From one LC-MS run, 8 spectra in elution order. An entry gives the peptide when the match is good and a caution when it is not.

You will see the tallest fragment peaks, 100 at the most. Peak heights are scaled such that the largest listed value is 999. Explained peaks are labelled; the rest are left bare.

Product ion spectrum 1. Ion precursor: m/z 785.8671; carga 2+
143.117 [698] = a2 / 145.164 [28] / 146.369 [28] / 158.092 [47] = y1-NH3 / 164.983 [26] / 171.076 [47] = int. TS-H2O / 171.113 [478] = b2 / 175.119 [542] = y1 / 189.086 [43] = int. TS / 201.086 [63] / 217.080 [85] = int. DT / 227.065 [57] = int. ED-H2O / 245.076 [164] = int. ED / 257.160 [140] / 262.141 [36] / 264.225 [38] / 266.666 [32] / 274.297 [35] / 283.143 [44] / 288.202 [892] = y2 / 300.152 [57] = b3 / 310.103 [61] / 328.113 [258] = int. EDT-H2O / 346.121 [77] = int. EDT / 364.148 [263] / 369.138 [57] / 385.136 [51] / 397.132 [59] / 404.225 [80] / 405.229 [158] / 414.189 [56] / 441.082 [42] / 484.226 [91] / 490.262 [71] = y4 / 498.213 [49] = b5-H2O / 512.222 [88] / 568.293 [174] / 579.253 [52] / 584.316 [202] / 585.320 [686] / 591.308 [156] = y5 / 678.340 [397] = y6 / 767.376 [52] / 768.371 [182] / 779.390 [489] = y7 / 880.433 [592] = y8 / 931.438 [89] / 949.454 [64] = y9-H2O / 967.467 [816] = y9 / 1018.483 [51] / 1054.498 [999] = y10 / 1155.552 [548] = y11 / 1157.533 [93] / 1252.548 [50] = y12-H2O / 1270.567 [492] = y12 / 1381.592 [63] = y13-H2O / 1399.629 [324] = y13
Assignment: GIEDTSSTTSTSDLR selected as M+1
Probability: 0.99
Protein's organism: Bdellovibrio bacteriovorus; Observed mass: 1569.720 Da (M+1 peak)

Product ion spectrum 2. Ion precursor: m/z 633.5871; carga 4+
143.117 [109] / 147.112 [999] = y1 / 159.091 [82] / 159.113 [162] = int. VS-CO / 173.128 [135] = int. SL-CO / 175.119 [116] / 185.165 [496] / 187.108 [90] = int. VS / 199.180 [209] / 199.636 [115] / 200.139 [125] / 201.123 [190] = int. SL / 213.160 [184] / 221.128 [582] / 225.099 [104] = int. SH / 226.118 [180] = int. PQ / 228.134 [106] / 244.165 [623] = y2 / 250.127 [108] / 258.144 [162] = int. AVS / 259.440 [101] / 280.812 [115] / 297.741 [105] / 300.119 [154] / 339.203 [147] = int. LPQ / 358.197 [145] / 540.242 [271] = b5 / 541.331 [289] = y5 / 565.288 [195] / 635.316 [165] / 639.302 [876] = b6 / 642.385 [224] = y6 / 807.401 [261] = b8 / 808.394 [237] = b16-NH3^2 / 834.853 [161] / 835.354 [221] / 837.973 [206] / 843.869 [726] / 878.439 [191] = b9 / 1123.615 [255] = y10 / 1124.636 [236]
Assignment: TDSHVVPAAVSTELPQQQTPSLPK selected as M+1
Probability: 0.90
Protein's organism: Bdellovibrio bacteriovorus; Observed mass: 2530.319 Da (M+1 peak)

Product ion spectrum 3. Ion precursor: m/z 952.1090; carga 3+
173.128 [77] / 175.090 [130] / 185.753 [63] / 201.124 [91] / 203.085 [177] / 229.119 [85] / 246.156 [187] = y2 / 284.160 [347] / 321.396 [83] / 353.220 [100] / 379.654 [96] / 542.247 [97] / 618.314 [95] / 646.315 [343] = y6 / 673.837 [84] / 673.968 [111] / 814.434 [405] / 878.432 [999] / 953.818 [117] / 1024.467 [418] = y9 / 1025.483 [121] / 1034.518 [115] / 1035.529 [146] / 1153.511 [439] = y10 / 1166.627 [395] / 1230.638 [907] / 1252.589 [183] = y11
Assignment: IKFEPN(+0.98)AEVADGGC(+57.02)IVETNYGEVDAR
Probability: 0.55
Observed mass: 2853.305 Da

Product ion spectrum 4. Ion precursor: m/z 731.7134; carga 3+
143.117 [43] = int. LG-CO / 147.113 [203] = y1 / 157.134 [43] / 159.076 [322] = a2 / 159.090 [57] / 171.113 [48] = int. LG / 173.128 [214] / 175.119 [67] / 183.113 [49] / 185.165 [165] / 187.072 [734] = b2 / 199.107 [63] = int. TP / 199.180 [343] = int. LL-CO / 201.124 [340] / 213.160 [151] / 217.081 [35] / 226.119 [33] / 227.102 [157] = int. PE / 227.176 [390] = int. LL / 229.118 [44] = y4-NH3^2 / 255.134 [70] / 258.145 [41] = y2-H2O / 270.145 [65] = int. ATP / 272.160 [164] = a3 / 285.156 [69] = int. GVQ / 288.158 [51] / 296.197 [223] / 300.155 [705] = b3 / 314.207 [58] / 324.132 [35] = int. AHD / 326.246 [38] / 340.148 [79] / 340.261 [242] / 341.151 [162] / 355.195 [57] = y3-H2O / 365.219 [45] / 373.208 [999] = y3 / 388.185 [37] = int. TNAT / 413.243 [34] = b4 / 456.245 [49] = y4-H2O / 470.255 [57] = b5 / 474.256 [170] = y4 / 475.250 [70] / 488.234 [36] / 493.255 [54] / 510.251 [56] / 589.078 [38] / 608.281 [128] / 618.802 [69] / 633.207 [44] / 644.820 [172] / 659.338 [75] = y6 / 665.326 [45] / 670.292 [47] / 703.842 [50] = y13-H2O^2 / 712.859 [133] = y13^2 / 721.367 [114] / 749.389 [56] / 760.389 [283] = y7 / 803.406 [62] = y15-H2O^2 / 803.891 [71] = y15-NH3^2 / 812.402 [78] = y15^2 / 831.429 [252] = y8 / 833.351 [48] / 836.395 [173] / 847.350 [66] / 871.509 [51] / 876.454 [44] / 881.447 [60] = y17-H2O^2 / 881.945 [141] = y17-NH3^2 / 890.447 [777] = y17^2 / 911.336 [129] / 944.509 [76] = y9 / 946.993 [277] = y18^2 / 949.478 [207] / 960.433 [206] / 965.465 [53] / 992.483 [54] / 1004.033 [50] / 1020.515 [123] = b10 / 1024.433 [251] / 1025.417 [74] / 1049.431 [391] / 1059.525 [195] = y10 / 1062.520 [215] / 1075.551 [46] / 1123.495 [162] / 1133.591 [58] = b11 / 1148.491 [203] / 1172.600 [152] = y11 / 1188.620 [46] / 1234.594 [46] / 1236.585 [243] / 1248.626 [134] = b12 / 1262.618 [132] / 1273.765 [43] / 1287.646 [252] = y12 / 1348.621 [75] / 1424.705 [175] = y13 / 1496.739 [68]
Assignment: DALLGVQAHDLDLATNATPEK selected as M+1
Probability: 0.99
Protein's organism: Bdellovibrio bacteriovorus; Observed mass: 2192.118 Da (M+1 peak)

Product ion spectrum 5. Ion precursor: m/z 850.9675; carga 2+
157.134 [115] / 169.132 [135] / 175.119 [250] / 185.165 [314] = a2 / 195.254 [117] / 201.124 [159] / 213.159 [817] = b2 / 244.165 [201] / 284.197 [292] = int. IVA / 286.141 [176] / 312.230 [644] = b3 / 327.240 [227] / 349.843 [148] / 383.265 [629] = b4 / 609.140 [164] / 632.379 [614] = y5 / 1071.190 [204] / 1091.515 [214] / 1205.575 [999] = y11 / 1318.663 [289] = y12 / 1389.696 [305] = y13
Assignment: VIVAIN(+0.98)SDANAPIFQK
Probability: 0.50
Lower-ranked matches: VIVAINSDAN(+0.98)APIFQK [0.35]
Protein's organism: Bdellovibrio bacteriovorus; Observed mass: 1699.920 Da

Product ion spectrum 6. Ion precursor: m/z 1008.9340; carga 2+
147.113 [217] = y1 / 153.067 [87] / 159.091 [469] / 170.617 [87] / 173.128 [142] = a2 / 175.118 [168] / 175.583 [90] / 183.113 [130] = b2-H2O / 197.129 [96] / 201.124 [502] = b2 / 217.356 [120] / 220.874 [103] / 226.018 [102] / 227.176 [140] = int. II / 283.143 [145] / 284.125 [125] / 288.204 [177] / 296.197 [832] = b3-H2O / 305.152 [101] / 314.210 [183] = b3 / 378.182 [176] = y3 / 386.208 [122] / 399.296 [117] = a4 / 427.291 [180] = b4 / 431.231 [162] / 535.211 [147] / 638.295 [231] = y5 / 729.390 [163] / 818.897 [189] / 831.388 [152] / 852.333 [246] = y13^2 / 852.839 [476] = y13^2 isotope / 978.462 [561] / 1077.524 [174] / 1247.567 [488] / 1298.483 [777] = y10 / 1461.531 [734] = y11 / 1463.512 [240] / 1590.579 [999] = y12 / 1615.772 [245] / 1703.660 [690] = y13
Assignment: VTIIEYSDFEC(+57.02)PYC(+57.02)AK and a sodium ion in place of a proton (+21.982 Da), position not fixed by the fragments
Probability: 0.90
Observed mass: 2015.853 Da

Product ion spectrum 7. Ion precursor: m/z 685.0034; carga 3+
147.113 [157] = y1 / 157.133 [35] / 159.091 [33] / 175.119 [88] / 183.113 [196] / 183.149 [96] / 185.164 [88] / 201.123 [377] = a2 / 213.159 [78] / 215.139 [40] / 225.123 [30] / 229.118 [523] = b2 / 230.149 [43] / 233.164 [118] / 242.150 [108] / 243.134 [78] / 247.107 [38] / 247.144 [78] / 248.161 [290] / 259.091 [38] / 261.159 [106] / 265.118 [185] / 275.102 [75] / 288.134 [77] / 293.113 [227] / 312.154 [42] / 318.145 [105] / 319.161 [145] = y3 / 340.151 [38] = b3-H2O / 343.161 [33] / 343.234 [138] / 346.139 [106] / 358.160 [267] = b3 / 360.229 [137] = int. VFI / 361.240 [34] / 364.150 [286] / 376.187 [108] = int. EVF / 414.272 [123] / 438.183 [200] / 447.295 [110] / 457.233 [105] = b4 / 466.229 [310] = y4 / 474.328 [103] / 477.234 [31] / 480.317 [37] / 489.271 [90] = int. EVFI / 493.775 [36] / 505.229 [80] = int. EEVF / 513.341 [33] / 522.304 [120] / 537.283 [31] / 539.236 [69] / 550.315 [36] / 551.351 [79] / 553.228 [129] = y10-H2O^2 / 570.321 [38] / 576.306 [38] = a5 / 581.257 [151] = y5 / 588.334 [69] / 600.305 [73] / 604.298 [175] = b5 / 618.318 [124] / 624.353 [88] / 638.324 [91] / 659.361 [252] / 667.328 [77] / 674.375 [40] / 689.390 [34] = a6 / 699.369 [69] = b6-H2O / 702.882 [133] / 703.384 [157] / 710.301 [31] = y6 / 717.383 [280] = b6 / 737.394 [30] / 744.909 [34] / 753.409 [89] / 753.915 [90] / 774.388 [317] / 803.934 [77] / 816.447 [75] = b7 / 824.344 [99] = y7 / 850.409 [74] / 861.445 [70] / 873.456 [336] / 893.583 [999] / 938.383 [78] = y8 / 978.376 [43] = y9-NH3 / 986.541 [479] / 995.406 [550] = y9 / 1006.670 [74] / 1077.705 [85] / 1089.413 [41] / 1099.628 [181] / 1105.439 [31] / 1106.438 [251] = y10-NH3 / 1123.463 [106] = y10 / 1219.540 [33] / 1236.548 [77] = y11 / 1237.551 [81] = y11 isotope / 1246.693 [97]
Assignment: VEEVFIVLQGNNEDFGDK selected as M+1
Probability: 0.99
Protein's organism: Bdellovibrio bacteriovorus; Observed mass: 2051.988 Da (M+1 peak)

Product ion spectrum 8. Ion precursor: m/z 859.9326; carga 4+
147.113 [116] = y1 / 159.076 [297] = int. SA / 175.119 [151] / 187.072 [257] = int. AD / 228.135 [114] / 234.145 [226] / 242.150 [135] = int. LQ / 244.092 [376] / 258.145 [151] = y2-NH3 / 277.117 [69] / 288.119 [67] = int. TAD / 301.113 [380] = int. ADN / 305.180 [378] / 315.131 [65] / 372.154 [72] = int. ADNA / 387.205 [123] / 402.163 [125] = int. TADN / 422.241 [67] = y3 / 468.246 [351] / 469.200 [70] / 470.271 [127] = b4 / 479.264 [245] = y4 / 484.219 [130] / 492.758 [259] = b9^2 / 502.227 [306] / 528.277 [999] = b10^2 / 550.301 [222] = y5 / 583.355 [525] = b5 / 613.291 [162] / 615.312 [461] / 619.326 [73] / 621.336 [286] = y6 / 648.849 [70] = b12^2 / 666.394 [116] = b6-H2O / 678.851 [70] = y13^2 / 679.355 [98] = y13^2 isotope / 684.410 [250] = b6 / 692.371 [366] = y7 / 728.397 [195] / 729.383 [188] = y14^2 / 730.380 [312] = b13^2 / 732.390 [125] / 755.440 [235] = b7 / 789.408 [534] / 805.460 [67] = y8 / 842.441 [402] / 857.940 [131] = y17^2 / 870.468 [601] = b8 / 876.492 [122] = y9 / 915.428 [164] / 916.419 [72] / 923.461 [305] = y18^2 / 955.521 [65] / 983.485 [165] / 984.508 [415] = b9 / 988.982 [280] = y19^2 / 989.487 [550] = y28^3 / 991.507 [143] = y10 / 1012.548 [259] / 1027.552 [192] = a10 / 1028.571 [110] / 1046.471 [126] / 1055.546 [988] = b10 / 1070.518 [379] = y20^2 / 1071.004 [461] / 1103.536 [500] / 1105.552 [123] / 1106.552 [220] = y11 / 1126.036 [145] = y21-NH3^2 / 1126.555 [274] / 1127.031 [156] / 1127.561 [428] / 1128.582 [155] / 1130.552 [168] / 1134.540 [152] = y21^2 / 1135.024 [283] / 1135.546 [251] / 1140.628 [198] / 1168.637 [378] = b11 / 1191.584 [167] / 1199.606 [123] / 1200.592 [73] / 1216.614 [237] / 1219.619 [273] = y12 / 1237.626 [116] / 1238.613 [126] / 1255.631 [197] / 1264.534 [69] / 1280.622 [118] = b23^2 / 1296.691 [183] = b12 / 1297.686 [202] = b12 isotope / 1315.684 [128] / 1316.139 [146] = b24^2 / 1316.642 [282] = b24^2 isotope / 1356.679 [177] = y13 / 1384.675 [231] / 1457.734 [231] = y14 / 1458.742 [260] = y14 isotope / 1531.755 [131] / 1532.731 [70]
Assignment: RIEAITADNALQYMMSAVTHLDDALAAAGFQK selected as M+1
Probability: 0.99
Protein's organism: Bdellovibrio bacteriovorus; Observed mass: 3435.701 Da (M+1 peak)

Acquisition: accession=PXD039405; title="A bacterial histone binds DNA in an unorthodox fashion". enzyme=trypsin. The fragments were produced by HCD.